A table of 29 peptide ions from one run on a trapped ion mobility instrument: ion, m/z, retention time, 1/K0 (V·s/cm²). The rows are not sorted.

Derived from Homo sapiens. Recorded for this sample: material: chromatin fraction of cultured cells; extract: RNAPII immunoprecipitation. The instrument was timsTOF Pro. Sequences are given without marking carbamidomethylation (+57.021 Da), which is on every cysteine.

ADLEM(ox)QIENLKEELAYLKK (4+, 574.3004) RT 39.0 min; 1/K0 = 0.808
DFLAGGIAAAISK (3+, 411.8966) RT 35.7 min; 1/K0 = 0.759
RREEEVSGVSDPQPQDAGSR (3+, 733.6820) RT 9.8 min; 1/K0 = 0.832
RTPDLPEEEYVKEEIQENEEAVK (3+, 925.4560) RT 29.0 min; 1/K0 = 0.996
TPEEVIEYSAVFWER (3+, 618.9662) RT 41.6 min; 1/K0 = 0.890
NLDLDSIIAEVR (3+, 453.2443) RT 41.5 min; 1/K0 = 0.766
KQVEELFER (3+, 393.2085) RT 17.3 min; 1/K0 = 0.697
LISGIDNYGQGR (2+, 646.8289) RT 19.2 min; 1/K0 = 0.906
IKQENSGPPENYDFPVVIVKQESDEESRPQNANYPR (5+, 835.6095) RT 26.3 min; 1/K0 = 0.993
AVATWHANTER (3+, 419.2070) RT 10.6 min; 1/K0 = 0.747
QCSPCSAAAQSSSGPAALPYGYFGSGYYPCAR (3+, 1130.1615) RT 33.0 min; 1/K0 = 1.048
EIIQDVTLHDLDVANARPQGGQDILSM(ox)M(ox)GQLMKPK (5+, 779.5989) RT 31.3 min; 1/K0 = 1.011
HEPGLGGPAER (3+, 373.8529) RT 9.0 min; 1/K0 = 0.717
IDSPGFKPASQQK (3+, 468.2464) RT 11.8 min; 1/K0 = 0.797
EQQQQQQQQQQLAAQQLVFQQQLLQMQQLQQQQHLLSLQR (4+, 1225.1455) RT 40.4 min; 1/K0 = 1.089
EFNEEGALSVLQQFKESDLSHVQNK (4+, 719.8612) RT 35.9 min; 1/K0 = 0.951
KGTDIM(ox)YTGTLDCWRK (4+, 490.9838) RT 20.0 min; 1/K0 = 0.776
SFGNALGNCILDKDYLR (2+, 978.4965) RT 30.8 min; 1/K0 = 1.198
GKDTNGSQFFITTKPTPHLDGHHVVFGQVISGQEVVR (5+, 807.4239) RT 27.1 min; 1/K0 = 1.039
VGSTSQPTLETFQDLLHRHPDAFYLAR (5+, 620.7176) RT 36.0 min; 1/K0 = 0.878
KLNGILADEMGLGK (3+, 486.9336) RT 27.0 min; 1/K0 = 0.740
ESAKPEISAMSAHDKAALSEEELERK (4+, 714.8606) RT 17.3 min; 1/K0 = 0.939
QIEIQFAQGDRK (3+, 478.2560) RT 19.1 min; 1/K0 = 0.786
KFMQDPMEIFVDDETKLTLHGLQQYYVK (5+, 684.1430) RT 42.1 min; 1/K0 = 0.876
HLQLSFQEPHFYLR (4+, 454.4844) RT 29.5 min; 1/K0 = 0.788
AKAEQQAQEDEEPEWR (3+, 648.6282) RT 13.1 min; 1/K0 = 0.789
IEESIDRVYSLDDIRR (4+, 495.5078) RT 24.1 min; 1/K0 = 0.778
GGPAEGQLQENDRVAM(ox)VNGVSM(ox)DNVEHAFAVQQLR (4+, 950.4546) RT 26.9 min; 1/K0 = 1.097
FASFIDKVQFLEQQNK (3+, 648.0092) RT 32.5 min; 1/K0 = 0.909